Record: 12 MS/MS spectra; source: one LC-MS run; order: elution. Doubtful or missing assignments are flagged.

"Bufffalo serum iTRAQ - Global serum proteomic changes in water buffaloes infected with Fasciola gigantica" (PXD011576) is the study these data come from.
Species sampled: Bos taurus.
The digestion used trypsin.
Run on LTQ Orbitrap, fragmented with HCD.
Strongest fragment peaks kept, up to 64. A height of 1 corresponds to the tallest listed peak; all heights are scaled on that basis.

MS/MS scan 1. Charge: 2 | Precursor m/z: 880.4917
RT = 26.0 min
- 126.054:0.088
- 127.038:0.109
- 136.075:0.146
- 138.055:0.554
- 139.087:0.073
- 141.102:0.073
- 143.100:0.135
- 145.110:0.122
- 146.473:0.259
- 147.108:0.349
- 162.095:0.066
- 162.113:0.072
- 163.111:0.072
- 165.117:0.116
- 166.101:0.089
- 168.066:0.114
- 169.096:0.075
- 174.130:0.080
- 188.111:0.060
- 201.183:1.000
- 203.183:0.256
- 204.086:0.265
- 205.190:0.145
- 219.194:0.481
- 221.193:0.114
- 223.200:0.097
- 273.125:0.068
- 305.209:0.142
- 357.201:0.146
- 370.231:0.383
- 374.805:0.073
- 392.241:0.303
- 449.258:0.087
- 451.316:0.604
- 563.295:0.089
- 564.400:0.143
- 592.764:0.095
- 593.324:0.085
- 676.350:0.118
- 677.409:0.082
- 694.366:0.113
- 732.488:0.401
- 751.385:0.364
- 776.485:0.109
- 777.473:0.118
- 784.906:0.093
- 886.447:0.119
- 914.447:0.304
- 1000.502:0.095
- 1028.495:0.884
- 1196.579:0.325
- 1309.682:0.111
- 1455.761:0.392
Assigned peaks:
y1 +K[+304.2054]: 451.316
y2 +L: 564.400
y4 +PA: 732.488
b1 +[+304.2054]-S: 392.241
b5: 694.366
b6 +G: 751.385
b7 +Y: 914.447
b8 +N: 1028.495
b10 +PA: 1196.579
b5-H2O: 676.350
a7: 886.447
Y immonium: 136.075
intact tag: 305.209
Proposed peptides:
- [+304.2054]-SGGSTGYNPALK[+304.2054] | confident
Modifications: an iTRAQ 8-plex tag on the N-terminus and an iTRAQ 8-plex tag on K12
Mass error: -2.1 ppm
Bond coverage: 7 of 11
Termini: one end was not made by the enzyme

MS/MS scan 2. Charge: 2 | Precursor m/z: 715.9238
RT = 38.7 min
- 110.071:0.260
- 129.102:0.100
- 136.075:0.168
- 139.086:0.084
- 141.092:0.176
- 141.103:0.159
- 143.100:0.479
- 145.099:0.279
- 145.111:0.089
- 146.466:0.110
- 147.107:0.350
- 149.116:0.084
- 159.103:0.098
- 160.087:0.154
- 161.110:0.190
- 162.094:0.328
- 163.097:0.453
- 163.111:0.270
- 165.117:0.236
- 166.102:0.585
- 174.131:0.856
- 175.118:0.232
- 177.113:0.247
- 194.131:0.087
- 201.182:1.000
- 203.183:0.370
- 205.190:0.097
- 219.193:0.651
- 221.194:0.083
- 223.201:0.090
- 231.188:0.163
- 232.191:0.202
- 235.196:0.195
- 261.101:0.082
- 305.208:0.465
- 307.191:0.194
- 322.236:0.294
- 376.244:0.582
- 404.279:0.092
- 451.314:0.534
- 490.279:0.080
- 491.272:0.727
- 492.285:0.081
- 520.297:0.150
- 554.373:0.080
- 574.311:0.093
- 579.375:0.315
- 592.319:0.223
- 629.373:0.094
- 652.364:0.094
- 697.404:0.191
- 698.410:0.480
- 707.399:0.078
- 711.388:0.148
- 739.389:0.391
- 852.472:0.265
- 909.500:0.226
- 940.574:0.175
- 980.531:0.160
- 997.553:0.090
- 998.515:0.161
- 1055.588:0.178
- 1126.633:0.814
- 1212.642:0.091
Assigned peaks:
y1 +K[+304.2054]: 451.314
y3 +GA: 579.375
y6 +TFL: 940.574
y7 +N[+0.9840]: 1055.588
b1 +[+304.2054]-A: 376.244
b2 +N[+0.9840]: 491.272
b3 +T: 592.319
b4 +F: 739.389
b5 +L: 852.472
b6 +G: 909.500
b7 +A: 980.531
b3-H2O: 574.311
precursor-NH3²⁺: 707.399
intact tag: 305.208
Proposed peptides:
- [+304.2054]-AN[+0.9840]TFLGAK[+304.2054] | confident
Modifications: an iTRAQ 8-plex tag on the N-terminus, deamidation on N2 and an iTRAQ 8-plex tag on K8
Mass error: -4.2 ppm
Bond coverage: 7 of 7

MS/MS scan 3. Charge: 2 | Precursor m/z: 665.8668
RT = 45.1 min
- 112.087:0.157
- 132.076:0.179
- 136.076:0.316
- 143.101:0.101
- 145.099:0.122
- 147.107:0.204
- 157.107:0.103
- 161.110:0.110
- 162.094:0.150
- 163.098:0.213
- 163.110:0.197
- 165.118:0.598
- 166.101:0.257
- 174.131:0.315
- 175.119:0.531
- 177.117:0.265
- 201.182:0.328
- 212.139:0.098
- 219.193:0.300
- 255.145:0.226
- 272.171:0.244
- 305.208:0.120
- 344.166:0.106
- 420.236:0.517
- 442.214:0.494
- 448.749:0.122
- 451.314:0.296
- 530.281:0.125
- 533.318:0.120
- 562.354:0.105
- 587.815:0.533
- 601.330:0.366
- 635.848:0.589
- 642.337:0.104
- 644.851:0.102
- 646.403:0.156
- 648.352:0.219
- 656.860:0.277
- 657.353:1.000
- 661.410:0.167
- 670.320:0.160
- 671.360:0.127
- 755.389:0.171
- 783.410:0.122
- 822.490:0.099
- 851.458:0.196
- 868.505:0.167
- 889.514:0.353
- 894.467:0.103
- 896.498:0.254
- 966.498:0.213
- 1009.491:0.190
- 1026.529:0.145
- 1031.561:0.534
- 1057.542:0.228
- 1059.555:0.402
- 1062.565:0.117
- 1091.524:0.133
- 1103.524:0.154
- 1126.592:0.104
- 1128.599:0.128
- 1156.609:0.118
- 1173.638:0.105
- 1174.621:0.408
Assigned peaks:
y1 +R: 175.119
y2 +P: 272.171
y5 +LLY: 661.410
y7 +VE: 889.514
b1 +[+304.2054]-D[+21.9819]: 442.214
b3 +VE: 670.320
b4 +L: 783.410
b5 +L: 896.498
b6 +Y: 1059.555
b7 +P: 1156.609
y1-H2O: 157.107
y2-NH3: 255.145
a3: 642.337
a5: 868.505
a6: 1031.561
precursor-H2O²⁺: 656.860
precursor-NH3²⁺: 657.353
R-NH3 immonium: 112.087
Y immonium: 136.076
Proposed peptides:
- [+304.2054]-DVELLYPR + a sodium ion in place of a proton (+21.982 Da) (site open) | fairly confident

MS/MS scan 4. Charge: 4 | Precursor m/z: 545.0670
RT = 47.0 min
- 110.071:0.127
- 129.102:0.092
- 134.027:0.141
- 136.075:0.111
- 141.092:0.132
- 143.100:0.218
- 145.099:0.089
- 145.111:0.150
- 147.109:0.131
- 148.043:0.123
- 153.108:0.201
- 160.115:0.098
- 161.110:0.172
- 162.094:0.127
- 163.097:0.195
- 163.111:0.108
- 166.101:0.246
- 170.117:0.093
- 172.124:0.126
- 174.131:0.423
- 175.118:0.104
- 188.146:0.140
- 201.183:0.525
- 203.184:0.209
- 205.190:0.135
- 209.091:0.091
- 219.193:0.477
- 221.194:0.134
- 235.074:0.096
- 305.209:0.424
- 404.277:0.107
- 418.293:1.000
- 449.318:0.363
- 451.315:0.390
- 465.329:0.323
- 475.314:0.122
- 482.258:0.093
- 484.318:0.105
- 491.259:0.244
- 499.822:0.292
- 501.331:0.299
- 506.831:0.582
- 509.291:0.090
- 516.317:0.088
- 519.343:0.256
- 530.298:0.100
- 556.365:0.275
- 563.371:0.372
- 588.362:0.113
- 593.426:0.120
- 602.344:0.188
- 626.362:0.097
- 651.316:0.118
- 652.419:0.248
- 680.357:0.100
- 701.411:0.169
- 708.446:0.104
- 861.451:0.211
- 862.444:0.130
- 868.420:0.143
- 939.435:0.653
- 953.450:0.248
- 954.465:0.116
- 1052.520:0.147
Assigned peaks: -
Proposed peptides: no reliable match

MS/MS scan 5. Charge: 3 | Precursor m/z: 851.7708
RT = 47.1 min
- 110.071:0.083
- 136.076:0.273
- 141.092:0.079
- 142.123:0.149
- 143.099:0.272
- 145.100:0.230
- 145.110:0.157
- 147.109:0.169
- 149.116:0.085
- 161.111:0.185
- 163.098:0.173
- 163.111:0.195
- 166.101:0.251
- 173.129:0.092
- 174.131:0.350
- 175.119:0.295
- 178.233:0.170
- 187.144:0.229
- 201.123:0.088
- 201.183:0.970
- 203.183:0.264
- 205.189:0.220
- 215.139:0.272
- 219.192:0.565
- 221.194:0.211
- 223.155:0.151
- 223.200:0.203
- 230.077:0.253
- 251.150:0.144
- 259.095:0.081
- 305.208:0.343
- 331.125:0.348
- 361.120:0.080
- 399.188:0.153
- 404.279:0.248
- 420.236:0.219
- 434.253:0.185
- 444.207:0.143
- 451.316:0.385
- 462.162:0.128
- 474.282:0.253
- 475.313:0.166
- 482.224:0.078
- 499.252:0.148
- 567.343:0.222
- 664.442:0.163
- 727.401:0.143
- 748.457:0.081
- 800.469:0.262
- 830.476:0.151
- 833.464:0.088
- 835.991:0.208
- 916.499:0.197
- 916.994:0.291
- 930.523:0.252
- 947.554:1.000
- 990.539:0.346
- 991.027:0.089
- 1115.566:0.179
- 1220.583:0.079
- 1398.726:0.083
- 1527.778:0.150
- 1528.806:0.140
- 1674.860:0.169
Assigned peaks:
y1 +R: 175.119
y3 +GK[+304.2054]: 664.442
y6 +PGE: 947.554
y6²⁺: 474.282
y9²⁺ +GYK[+304.2054]: 800.469
y10²⁺ +A: 835.991
y11²⁺ +C[+58.0055]: 916.499
b2 +IT: 215.139
b4 +DN: 444.207
y6-NH3: 930.523
a2: 187.144
internal-TDN: 331.125
internal-TDNM: 462.162
Y immonium: 136.076
y11²⁺ M+1: 916.994
Proposed peptides:
- ITDNMFC[+58.0055]AGYK[+304.2054]PGEGK[+304.2054]R | fairly confident

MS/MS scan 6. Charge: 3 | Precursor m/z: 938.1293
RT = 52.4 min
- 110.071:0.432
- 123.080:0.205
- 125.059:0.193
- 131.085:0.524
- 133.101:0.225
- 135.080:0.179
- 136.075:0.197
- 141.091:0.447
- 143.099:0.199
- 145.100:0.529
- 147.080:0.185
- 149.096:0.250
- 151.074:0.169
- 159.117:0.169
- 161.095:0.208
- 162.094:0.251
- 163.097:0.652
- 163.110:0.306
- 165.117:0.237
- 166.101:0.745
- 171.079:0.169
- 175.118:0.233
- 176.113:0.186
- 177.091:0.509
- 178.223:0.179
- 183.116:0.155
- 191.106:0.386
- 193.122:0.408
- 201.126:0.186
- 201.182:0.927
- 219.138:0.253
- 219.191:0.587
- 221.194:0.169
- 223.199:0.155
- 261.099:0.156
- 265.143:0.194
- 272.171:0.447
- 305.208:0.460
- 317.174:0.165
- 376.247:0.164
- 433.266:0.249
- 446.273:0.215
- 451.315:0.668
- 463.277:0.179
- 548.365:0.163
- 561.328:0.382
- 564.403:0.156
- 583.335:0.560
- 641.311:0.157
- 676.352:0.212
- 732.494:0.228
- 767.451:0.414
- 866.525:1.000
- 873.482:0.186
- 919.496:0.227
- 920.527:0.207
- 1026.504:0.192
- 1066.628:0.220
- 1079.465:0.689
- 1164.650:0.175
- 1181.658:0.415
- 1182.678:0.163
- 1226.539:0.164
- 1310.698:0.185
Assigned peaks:
y1 +R: 175.118
y4 +ALS: 446.273
y5 +H: 583.335
y7 +AL: 767.451
y8 +V: 866.525
y10 +TV: 1066.628
y11 +D: 1181.658
b1 +[+304.2054]-Q: 433.266
b2 +Q: 561.328
b3 +N[+0.9840]: 676.352
b7: 1079.465
b8 +F: 1226.539
y11-NH3: 1164.650
H immonium: 110.071
Proposed peptides:
- [+304.2054]-QQN[+0.9840]C[+58.0055]QGGFSSTQDTVVALHALSR at M+2 | fairly confident

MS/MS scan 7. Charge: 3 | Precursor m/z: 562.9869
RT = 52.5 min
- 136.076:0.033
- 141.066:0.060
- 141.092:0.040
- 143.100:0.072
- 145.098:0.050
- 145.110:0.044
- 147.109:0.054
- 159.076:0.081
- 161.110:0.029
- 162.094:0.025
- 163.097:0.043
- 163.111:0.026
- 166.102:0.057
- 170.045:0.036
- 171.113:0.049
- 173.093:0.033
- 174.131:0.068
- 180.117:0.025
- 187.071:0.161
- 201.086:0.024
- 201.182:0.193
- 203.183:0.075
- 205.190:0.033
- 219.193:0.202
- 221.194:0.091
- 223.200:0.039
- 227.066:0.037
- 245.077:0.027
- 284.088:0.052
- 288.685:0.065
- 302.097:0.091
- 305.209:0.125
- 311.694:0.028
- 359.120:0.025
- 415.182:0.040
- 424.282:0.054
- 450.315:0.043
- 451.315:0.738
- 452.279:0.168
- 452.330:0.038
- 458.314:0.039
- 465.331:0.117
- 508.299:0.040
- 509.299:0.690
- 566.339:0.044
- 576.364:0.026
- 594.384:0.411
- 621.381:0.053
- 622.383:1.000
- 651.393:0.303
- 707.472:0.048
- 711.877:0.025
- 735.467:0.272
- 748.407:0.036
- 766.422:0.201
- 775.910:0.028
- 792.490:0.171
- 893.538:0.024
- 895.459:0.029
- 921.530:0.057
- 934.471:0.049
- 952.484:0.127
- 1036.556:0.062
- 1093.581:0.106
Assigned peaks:
y1 +K[+304.2054]: 451.315
y3 +GE[+14.0157]: 651.393
y4 +D: 766.422
y5 +E: 895.459
y6 +G: 952.484
b1 +[+304.2054]-F: 452.279
b2 +G: 509.299
b3 +L: 622.383
b4 +L: 735.467
b5 +G: 792.490
b6 +E: 921.530
b7 +D: 1036.556
b8 +G: 1093.581
y2-H2O: 576.364
y2-H2O²⁺: 288.685
y4-H2O: 748.407
y6-H2O: 934.471
a1: 424.282
a4: 707.472
a6: 893.538
internal-GE-CO: 159.076
internal-GL: 171.113
internal-GE[+14.0157]-CO: 173.093
internal-GE: 187.071
internal-GE[+14.0157]: 201.086
internal-ED-H2O: 227.066
internal-ED: 245.077
internal-GED-H2O: 284.088
internal-GED: 302.097
internal-GEDG: 359.120
internal-LGED: 415.182
intact tag: 305.209
Proposed peptides:
- [+304.2054]-FGLLGEDGE[+14.0157]K[+304.2054] | fairly confident
Modifications: an iTRAQ 8-plex tag on the N-terminus, methylation on E9 and an iTRAQ 8-plex tag on K10
Mass error: -3.6 ppm
Bond coverage: 9 of 9

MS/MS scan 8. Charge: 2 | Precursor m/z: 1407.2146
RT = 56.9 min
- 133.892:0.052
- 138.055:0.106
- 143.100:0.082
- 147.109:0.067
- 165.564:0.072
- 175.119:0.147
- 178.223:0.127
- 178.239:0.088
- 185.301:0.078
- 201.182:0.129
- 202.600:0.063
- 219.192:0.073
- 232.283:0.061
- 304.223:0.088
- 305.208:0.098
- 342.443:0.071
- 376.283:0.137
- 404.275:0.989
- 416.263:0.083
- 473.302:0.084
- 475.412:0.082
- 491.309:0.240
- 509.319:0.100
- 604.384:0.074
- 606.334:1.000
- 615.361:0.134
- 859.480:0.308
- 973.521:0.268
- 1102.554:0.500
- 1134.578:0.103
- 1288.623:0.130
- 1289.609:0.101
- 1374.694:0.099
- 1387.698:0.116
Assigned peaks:
y1 +R: 175.119
y4 +GAL: 416.263
y6 +AQ: 615.361
y8 +PF: 859.480
y9 +N: 973.521
y10 +E: 1102.554
y12 +AD: 1288.623
y13 +V: 1387.698
b1 +[+304.2054]-V: 404.275
b2 +S: 491.309
b3 +N[+0.9840]: 606.334
b2-H2O: 473.302
a1: 376.283
Proposed peptides:
- [+304.2054]-VSN[+0.9840]GAGTM[+15.9949]SVSLVADENPFAQGALR at M+1 | tentative
- [+304.2054]-VSNGAGTM[+15.9949]SVSLVADENPFAQGALR at M+2 | tentative
The 1 Da shift has two readings: isotope or deamidation.

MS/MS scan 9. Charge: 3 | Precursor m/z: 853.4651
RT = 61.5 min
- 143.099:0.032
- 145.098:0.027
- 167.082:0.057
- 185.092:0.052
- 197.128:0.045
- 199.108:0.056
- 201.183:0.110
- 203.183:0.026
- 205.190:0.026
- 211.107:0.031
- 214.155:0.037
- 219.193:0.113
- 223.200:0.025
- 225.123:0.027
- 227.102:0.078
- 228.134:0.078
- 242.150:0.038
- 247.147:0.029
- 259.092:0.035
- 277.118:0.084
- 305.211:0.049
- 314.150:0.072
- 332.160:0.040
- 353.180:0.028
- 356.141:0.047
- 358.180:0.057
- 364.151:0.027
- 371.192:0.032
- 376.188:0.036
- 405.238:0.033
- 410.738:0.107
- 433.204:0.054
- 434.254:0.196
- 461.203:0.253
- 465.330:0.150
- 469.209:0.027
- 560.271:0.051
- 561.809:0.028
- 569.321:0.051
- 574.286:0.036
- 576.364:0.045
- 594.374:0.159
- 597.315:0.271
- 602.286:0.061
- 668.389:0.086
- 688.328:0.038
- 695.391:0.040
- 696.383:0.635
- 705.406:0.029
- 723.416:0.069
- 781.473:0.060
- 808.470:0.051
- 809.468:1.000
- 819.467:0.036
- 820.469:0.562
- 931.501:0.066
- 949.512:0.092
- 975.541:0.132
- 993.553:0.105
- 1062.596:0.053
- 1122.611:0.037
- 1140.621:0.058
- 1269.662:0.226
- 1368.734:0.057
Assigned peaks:
y2 +E[+14.0157]K[+304.2054]: 594.374
y3 +E: 723.416
y4 +P: 820.469
y4²⁺: 410.738
y5 +E: 949.512
y6 +L: 1062.596
b1 +[+304.2054]-E: 434.254
b2 +Y: 597.315
b3 +V: 696.383
b4 +L: 809.468
b6 +PS: 993.553
b7 +F: 1140.621
b8 +E: 1269.662
b9 +V: 1368.734
y2-H2O: 576.364
y3-H2O: 705.406
y5-H2O: 931.501
b6-H2O: 975.541
b7-H2O: 1122.611
a2: 569.321
a3: 668.389
a4: 781.473
internal-PS-H2O: 167.082
internal-PS: 185.092
internal-EP-CO: 199.108
internal-QL-CO: 214.155
internal-EP: 227.102
internal-VQ: 228.134
internal-QL: 242.150
internal-FE: 277.118
internal-PSF-H2O: 314.150
internal-PSF: 332.160
internal-QLE-H2O: 353.180
internal-EPE: 356.141
internal-SFE: 364.151
internal-QLE: 371.192
internal-FEV: 376.188
internal-PSFE: 461.203
internal-PSFEV: 560.271
internal-PSFEVQ: 688.328
intact tag: 305.211
Proposed peptides:
- [+304.2054]-EYVLPSFEVQLEPEE[+14.0157]K[+304.2054] | fairly confident
Modifications: an iTRAQ 8-plex tag on the N-terminus, methylation on E15 and an iTRAQ 8-plex tag on K16
Mass error: -1.6 ppm
Bond coverage: 13 of 15

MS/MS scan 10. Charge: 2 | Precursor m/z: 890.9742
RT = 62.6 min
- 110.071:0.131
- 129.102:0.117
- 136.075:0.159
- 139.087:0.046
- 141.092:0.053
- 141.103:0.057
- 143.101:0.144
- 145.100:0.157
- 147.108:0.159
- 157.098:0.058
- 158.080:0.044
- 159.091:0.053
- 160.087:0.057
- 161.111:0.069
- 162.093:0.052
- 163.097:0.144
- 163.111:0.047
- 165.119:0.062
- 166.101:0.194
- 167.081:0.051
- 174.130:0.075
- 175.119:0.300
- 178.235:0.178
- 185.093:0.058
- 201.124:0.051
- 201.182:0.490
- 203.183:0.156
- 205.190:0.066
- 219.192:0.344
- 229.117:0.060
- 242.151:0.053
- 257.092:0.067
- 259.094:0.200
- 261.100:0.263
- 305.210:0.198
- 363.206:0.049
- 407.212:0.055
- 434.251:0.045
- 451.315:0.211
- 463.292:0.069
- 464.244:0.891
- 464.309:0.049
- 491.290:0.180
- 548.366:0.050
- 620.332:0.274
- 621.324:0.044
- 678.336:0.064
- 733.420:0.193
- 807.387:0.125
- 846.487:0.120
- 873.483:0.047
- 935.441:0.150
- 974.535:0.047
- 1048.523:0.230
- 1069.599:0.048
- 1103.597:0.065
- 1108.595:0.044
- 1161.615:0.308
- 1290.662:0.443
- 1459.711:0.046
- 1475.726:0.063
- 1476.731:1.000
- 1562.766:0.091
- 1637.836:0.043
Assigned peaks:
y1 +R: 175.119
y4 +TST: 464.244
y6 +VD: 678.336
y7 +Q[+0.9840]: 807.387
y8 +Q: 935.441
y9 +L: 1048.523
y10 +L: 1161.615
y11 +E: 1290.662
b1 +[+304.2054]-W: 491.290
b2 +E: 620.332
b3 +L: 733.420
b4 +L: 846.487
b6 +QQ[+0.9840]: 1103.597
a1: 463.292
W immonium: 159.091
intact tag: 305.210
Proposed peptides:
- [+304.2054]-WELLQQ[+0.9840]VDTSTR | fairly confident
- [+304.2054]-WELLQ[+0.9840]QVDTSTR | doubtful
Too few site-determining ions to place the modification firmly.
Modifications: an iTRAQ 8-plex tag on the N-terminus and deamidation on Q6
Mass error: +1.6 ppm
Bond coverage: 8 of 11

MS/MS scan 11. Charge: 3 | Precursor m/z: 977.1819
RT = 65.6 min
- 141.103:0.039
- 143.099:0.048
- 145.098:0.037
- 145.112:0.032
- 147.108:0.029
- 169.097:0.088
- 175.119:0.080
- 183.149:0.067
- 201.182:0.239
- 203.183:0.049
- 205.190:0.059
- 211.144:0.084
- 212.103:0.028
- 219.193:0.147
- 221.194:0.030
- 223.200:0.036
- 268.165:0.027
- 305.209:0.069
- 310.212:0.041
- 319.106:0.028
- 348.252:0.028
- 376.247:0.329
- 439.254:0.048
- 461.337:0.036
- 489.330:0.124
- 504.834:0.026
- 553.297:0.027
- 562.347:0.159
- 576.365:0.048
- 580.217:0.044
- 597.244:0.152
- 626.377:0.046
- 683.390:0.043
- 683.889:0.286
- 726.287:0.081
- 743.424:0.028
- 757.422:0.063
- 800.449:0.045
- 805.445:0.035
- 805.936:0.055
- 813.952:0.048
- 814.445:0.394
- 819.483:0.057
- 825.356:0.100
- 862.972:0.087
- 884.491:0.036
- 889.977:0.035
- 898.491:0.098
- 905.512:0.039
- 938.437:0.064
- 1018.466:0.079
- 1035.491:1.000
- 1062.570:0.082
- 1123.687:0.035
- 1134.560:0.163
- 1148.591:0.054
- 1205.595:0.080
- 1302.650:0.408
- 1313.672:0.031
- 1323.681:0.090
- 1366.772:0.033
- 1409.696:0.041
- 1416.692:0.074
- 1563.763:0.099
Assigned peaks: -
Proposed peptides: unassigned

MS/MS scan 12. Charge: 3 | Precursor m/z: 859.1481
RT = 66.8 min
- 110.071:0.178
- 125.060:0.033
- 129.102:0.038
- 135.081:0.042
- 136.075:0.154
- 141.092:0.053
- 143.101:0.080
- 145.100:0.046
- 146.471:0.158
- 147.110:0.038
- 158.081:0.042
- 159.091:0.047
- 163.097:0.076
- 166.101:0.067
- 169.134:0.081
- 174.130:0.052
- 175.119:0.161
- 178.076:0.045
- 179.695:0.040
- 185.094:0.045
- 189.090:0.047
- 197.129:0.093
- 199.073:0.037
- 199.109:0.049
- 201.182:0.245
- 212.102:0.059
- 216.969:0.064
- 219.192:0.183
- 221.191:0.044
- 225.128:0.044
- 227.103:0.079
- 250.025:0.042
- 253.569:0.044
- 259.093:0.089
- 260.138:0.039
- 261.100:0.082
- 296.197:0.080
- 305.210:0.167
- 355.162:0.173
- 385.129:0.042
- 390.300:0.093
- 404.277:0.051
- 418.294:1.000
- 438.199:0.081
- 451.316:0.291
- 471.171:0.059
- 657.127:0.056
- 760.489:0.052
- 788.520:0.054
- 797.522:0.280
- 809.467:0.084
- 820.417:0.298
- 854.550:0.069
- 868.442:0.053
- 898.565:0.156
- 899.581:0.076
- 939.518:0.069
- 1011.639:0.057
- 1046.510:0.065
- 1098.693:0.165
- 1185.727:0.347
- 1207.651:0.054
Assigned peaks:
y1 +R: 175.119
y7: 797.522
y8 +T: 898.565
y9 +L: 1011.639
y10 +S: 1098.693
y11 +S: 1185.727
b1 +[+304.2054]-I: 418.294
b5: 820.417
b7 +PE: 1046.510
a1: 390.300
internal-PVV: 296.197
internal-PEQ: 355.162
intact tag: 305.210
Proposed peptides:
- [+304.2054]-IPSGC[+58.0055]PEQTLSSLTPVVILTR at M+2 | fairly confident